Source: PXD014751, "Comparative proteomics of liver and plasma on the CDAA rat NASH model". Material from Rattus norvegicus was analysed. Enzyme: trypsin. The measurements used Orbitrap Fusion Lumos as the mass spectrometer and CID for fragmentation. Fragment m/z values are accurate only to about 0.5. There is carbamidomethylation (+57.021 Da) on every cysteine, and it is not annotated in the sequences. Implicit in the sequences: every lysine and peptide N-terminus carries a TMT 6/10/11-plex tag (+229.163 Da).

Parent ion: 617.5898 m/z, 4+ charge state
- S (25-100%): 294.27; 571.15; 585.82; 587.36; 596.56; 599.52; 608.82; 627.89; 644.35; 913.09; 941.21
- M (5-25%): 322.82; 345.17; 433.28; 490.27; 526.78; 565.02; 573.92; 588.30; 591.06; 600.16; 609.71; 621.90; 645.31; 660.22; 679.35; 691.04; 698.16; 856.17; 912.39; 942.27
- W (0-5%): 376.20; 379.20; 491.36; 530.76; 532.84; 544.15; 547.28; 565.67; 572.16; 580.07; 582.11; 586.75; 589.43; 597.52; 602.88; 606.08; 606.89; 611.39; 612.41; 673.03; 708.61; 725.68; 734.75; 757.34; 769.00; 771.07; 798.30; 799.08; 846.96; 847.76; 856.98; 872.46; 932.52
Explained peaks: 376.20 [y_1], 433.28 [y_2], 490.27 [y_3], 587.36 [y_4], 294.27 [y_4++], 644.35 [y_5], 322.82 [y_5++], 757.34 [y_6], 872.46 [y_7], 345.17 [b_1], 691.04 [b_11++], 856.17 [b_14++], 571.15 [b_14+++], 912.39 [b_15++], 941.21 [b_16++], 627.89 [b_16+++], 679.35 [b_4-H2O or b_18+++], 491.36 [y_3 iso1], 588.30 [y_4 iso1], 645.31 [y_5 iso1]
Top hit: DVRPGGVVHSFSQDIGPGGK, firm, 99%
Formula: C103[13C]8H177N29[15N]2O32
Mass error: -3.4 ppm
Explained intensity: 58%
From protein: Myeloid-derived growth factor (Mydgf, A0A8I5ZTQ0)
Location: 34-53
Observed mass: 2466.330 Da
Cleavage: one end was not made by the enzyme
Order taken from the database: V2-F11, S12-Q13